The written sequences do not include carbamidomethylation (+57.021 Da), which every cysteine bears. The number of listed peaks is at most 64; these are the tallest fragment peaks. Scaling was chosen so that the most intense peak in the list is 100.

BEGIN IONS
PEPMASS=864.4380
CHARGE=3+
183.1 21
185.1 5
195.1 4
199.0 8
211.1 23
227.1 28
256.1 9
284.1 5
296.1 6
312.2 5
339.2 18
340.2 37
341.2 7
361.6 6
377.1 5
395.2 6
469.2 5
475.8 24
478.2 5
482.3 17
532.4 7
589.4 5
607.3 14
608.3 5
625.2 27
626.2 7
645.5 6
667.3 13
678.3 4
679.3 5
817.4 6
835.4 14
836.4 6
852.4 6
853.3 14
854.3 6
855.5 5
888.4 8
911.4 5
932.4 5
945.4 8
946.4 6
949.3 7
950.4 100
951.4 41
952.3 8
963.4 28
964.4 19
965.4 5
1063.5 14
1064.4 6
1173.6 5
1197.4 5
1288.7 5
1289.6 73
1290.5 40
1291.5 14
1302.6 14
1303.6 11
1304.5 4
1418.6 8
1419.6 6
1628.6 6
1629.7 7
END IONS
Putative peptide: GHTVTEPIQPLEPELPGEGQPEAR[Label:13C(6)15N(4)]
Confidence: 99%
Chemical formula: C106[13C]6H177N27[15N]4O39
Mass error: +0.7 ppm
Bonds covered: 15 of 23
From protein: DNA-directed RNA polymerase I subunit RPA34 (POLR1G, O15446)
Protein positions: 431-454
Taxon: Homo sapiens
Observed mass: 2590.292 Da
Labelled peaks: y1 = 185.1; b2 = 195.1; y2 = 256.1; b3 = 296.1; b7^2 = 361.6; b4-H2O = 377.1; b4 = 395.2; y9^2 = 475.8; b5-H2O = 478.2; y4 or b9^2 = 482.3; y10^2 = 532.4; b6-H2O = 607.3; b6-H2O+i = 608.3; b6 = 625.2; b6+i = 626.2; y12^2 = 645.5; y6 = 667.3; b8-H2O = 817.4; b8 = 835.4; y8 = 853.3; y8+i = 854.3; y9-H2O = 932.4; b9-H2O = 945.4; y9 = 950.4; y9+i = 951.4; b9 = 963.4; b9+i = 964.4; y10 = 1063.5; y10+i = 1064.4; b11 = 1173.6; y12 = 1289.6; y12+i = 1290.5; b12 = 1302.6; b12+i = 1303.6; y13 = 1418.6; y13+i = 1419.6; y15 = 1628.6; y15+i = 1629.7

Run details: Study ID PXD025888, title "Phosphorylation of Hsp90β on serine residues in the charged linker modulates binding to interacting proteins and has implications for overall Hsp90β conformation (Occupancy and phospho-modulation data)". The specimen is from Homo sapiens. The instrument was Orbitrap Fusion. Expect fragment mass errors of up to 0.5 m/z.